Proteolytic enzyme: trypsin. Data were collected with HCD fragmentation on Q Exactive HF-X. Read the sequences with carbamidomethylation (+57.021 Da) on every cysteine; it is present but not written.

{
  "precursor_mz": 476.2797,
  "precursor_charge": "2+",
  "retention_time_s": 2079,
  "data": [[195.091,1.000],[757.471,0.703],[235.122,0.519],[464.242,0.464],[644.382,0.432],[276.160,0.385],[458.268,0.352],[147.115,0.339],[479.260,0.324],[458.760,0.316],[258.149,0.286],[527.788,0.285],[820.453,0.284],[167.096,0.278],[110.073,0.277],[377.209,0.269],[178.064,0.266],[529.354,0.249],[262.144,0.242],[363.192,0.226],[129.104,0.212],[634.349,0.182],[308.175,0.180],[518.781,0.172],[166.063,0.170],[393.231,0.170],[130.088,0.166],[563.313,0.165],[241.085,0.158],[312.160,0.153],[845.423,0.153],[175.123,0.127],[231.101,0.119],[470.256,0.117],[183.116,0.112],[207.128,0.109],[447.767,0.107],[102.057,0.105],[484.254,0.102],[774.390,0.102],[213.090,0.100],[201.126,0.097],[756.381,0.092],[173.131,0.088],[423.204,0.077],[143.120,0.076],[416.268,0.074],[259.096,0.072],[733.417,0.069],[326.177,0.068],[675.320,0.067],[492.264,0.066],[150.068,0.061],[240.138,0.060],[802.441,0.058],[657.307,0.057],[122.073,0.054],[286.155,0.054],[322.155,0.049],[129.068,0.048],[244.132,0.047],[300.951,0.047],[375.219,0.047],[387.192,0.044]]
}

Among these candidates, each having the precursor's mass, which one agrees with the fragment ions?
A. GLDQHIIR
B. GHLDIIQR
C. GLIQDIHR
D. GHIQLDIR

Answer: B
Number of matched b and y ions: 1 for A, 8 for B, 1 for C and 5 for D.

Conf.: high
Fragment matches: 110.073 (Imm-H) | 167.096 (a2+) | 175.123 (y1+) | 195.091 (b2+) | 286.155 (y2-NH3+) | 308.175 (b3+) | 416.268 (y3+) | 423.204 (b4+) | 447.767 (y7++) | 529.354 (y4+) | 644.382 (y5+) | 757.471 (y6+)
Another precursor seems to contribute: EEIPHSVAVTTDK/3 at m/z 475.92, with 147.115 (y1+) | 259.096 (b2+) | 262.144 (y2+) | 363.192 (y3+) | 464.242 (y4+) | 563.313 (y5+) | 634.349 (y6+) | 733.417 (y7+) | 820.453 (y8+)